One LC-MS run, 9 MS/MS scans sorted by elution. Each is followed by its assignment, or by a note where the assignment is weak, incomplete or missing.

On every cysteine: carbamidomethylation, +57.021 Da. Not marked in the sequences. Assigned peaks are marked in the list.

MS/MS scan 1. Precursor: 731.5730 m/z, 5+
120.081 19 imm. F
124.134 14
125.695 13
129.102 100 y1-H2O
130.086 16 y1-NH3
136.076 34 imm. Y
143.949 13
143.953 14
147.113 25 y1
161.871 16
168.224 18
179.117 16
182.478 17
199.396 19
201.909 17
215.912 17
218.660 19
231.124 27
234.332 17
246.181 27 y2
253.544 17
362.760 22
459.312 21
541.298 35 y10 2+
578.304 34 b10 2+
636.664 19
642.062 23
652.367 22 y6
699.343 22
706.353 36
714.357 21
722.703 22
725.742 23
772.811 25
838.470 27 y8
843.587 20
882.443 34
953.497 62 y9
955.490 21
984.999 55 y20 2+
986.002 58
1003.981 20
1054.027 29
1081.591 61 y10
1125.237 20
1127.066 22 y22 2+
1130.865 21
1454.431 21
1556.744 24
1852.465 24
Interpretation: KHNLPHNSLNFVFHGGSGSTAQEIKDSVSYGVVK
Probability: 0.90
Mods: none; Elemental formula: C162H249N47O50; Precursor error: -2.7 ppm; Protein: Fructose-bisphosphate aldolase class 2 (fbaA, P0AB72)

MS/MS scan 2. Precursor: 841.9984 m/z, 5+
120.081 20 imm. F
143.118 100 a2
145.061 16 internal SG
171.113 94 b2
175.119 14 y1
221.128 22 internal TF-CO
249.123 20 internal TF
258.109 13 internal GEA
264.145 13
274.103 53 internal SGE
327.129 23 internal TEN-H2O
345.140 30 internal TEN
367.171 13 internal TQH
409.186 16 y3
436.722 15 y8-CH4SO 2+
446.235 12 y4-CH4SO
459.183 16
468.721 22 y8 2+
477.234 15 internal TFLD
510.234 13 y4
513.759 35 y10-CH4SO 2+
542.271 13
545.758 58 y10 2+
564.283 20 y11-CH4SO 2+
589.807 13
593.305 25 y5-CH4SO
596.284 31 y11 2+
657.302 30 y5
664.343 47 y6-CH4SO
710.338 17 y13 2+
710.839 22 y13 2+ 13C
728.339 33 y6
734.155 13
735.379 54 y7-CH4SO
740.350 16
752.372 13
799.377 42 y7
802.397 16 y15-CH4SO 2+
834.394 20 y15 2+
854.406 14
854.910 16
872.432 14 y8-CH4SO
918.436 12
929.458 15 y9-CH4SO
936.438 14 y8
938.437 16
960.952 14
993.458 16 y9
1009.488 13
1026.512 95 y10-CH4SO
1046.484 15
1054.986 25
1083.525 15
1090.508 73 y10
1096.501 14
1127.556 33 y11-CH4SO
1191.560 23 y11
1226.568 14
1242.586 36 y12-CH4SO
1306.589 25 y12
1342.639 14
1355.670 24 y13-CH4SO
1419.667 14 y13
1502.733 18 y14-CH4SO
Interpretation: VASGEAGGITQHIGAYHVETENGM[Oxidation]ITFLDTPGHAAFTSM[Oxidation]R
Probability: 0.90
Mods: oxidation on M24 and oxidation on M39; Elemental formula: C181H277N51O61S2; Precursor error: -0.6 ppm; Protein: Translation initiation factor IF-2 (infB, P0A706)

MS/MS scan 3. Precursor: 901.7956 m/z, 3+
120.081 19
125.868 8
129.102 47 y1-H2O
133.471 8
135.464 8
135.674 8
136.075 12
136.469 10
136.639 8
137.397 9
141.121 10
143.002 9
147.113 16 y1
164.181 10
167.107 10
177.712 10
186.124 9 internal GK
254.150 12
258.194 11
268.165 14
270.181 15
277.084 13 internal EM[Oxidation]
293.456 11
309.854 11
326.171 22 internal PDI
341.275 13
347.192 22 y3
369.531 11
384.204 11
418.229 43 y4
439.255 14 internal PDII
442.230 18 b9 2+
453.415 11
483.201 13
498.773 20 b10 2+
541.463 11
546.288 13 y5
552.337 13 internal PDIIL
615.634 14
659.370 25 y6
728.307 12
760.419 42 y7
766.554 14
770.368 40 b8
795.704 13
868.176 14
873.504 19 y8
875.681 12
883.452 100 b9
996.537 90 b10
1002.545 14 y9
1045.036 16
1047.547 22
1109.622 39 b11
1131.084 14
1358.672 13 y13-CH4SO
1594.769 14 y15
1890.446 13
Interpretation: DSGGKPDIILIATGSEM[Oxidation]EITLQAAEK
Probability: 0.90
Mods: oxidation on M17; Elemental formula: C115H195N29O43S; Precursor error: -1.3 ppm; Protein: Transketolase 2 (tktB, P33570)

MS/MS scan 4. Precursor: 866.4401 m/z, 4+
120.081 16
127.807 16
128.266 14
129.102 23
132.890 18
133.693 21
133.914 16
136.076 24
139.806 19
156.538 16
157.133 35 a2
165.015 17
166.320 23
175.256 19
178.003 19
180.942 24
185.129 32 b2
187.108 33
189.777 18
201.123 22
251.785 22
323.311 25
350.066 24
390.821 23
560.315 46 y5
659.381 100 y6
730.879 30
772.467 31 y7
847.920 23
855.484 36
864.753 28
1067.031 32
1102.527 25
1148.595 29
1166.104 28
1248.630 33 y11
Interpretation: ALIEDSVSRVDTGSVLVESAGETM[Oxidation]NNIVNAVTR
Probability: 0.60

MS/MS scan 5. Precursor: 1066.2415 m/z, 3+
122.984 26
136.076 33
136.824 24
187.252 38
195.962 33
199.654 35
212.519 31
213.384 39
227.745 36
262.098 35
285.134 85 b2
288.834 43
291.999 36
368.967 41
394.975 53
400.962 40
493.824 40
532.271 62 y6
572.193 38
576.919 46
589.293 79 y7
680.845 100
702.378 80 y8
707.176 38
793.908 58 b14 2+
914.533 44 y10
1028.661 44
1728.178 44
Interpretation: HFGPTQVLHNIDLNIAQGEVVVIIGPSGSGK
Probability: 0.60

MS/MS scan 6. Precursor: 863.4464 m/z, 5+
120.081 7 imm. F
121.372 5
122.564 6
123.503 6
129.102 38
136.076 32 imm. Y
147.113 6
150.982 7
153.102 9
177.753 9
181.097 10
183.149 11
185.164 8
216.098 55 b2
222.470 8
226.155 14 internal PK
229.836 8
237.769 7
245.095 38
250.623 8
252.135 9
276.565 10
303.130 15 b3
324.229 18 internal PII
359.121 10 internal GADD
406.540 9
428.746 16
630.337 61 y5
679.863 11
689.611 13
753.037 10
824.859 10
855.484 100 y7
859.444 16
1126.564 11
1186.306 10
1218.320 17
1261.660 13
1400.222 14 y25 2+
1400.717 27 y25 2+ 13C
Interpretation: SQSNPMPIIM[Oxidation]VTAKGEEVDRIVGLEIGADDYIPKPFNPR
Probability: 0.30
Next best: SQSNPM[Oxidation]PIIMVTAKGEEVDRIVGLEIGADDYIPKPFNPR (0.30)

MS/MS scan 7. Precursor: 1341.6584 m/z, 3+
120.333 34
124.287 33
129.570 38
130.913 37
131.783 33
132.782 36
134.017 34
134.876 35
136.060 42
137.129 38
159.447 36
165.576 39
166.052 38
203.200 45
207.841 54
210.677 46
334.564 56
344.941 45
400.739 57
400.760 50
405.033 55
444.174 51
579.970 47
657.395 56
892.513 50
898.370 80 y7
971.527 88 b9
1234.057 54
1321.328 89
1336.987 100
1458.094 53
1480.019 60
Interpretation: LIAEAMDKVGKEGVITVEDGTGLQDELDVVEGM[Oxidation]QFDR
Probability: 0.60

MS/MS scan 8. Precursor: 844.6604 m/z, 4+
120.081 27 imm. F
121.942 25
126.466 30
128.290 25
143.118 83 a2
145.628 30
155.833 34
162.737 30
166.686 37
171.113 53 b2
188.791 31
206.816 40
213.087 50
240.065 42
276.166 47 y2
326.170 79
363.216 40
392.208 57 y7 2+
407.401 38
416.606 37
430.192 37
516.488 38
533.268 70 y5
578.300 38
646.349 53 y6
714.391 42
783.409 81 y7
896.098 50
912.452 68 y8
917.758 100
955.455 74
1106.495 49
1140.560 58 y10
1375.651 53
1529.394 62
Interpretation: AVETLILDEADRMLDM[Oxidation]GFAQDIEHIAGETR
Probability: 0.30
Next best: AVETLILDEADRM[Oxidation]LDMGFAQDIEHIAGETR (0.25)

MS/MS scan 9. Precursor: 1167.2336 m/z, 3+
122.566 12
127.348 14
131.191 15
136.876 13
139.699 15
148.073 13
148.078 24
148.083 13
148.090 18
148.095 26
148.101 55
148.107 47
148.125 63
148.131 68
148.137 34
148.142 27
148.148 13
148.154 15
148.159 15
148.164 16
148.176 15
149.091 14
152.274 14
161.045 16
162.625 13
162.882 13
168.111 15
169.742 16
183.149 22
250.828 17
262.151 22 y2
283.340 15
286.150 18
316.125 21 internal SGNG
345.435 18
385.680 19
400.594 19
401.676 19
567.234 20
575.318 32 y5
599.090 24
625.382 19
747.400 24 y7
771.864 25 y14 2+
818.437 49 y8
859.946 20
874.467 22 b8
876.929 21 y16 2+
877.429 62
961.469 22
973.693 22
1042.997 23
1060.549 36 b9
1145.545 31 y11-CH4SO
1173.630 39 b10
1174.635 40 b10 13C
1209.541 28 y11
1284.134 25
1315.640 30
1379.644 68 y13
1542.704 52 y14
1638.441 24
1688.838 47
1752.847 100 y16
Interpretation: VAVQYIEAWISGNGCVPIYGLM[Oxidation]EDAATAEISR
Probability: 0.90
Mods: oxidation on M22; Elemental formula: C154H239N39O50S2; Precursor error: -0.3 ppm; Protein: Malate synthase A (aceB, P08997)

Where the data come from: Sample origin: Escherichia coli. E. coli K-12 lysate SEC-fractionated, crosslinked with DSS, pooled, reduced/alkylated, LysC/trypsin digested, SCX and hSAX fractionated; nano-RP C18 50 cm LC, Q Exactive HF (or Fusion Lumos), top10 stepped-HCD, precursors z=3-6. Recorded for this sample: material: Fanconi anaemia monoubiquitin ligase complex; extract: SCX fractionation; fraction: SCX 25 to 28. Proteolysis: trypsin.